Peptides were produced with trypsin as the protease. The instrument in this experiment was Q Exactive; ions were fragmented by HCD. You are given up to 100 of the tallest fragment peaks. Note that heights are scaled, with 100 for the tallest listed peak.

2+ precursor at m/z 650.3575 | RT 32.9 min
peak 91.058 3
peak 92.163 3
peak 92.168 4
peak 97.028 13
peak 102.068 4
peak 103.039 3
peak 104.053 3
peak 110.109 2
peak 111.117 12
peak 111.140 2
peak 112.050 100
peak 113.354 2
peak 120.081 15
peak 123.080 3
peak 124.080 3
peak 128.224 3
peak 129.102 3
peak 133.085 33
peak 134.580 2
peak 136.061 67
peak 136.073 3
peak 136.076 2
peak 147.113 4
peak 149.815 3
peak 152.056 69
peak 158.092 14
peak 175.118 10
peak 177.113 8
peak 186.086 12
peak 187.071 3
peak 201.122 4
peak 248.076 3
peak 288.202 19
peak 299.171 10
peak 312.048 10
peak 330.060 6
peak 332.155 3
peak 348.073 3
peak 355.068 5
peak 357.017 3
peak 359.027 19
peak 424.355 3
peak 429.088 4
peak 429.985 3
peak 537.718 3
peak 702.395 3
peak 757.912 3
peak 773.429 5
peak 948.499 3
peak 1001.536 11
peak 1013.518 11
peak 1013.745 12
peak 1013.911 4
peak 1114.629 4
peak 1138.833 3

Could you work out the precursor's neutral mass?
1298.700 Da, which is the difference m/z − 1.00728 multiplied by 2.

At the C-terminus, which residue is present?
R, arginine.

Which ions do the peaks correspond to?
{"y1 +R": 175.118, "y2 +L": 288.202, "y5 +LWD": 702.395, "y6 +A": 773.429, "y8 +DL": 1001.536, "y9 +L": 1114.629, "b2 +NA": 186.086, "b3 +L": 299.171, "a2": 158.092}

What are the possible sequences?
NALDLALWDLR (confident, 99%)

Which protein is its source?
Dipeptide epimerase (CCNA_03211, A0A0H3CB18), residues 86 to 96.

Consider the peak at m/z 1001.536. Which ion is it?
That's y8 at m/z 1001.536, in other words the last 8 residues (DLALWDLR), charge 1+.